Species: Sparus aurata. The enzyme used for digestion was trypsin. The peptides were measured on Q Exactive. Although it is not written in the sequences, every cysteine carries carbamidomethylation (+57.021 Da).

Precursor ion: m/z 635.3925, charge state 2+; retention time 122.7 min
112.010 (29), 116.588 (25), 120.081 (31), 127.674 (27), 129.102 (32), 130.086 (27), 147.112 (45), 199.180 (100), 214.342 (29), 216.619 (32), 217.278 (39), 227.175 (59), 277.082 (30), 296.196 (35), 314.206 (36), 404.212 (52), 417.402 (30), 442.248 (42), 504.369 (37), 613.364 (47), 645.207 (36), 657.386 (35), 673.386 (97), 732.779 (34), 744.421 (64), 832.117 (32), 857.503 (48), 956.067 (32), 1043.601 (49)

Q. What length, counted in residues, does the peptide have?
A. A total of 12 residues.

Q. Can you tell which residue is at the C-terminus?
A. Lysine (K)

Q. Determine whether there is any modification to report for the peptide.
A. None.

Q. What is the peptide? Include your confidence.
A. LLSVLAGLVQEK
Confidence: 99%

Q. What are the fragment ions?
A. 129.102 (y1-H2O), 130.086 (y1-NH3), 147.112 (y1), 199.180 (a2), 227.175 (b2), 296.196 (b3-H2O), 314.206 (b3), 404.212 (y3), 673.386 (y6), 744.421 (y7), 857.503 (y8), 1043.601 (y10)

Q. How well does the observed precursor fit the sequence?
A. The m/z calculates to 635.3925, so the error is 0.0 ppm.

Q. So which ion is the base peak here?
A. It is a2 at m/z 199.180: the first 2 residues (LL), charge 1+, minus CO.

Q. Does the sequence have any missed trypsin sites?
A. No, none.

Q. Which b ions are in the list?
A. b2 and b3.